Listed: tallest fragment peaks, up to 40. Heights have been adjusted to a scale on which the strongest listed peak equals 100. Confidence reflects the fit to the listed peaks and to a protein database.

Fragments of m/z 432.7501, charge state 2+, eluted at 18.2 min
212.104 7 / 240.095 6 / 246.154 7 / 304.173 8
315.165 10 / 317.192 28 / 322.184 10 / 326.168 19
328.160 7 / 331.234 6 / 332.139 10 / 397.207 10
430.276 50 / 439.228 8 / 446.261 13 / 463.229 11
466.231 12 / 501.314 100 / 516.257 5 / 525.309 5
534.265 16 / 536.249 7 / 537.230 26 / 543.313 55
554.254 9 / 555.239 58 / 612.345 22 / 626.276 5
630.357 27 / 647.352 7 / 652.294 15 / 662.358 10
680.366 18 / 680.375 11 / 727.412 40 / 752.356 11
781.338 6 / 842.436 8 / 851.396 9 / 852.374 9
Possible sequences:
1. ALHPDLAK [99%]
Molecular formula: C39H65N11O11
Monoisotopic mass: 863.4865 Da
Share of listed intensity explained: 27%
Cleavages seen: 5 of 7
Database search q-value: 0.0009
Protein: Lumazine-binding domain protein (CCNA_00889, A0A0H3C5U5)
Location: 49-56
Protein's organism: Caulobacter vibrioides
Ion assignments: b3-H2O at 304.17, b3 at 322.18, internal PDL at 326.17, y3 at 331.23, internal PDLA at 397.21, y4 at 446.26, internal LHPD at 463.23, b5-H2O at 516.26, y5-H2O at 525.31, b5 at 534.27, y5 at 543.31, b6 at 647.35, y6-H2O at 662.36, y6 at 680.38
Further peaks fit a co-eluting peptide: QEAKDPEALAAR, 3+, precursor 433.56. Ions: y2 at 246.15, y3 at 317.19, y4 at 430.28, y5 at 501.31, y6 at 630.36, y7 at 727.41, y8 at 842.44

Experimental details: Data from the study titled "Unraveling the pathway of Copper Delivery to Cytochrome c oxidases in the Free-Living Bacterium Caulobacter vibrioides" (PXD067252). The sample material stems from Caulobacter vibrioides NA1000. Washed cell pellets lysed by pressure disruption with 0.01% SDS; FASP with DTT/iodoacetamide and overnight trypsin digestion; nanoElute C18 25 cm nano-LC coupled to timsTOF Pro, DDA-PASEF, Mascot search. Sample conditions: strain: NA1000; material: whole cells. Protease: trypsin. What were the spectra measured on? timsTOF Pro.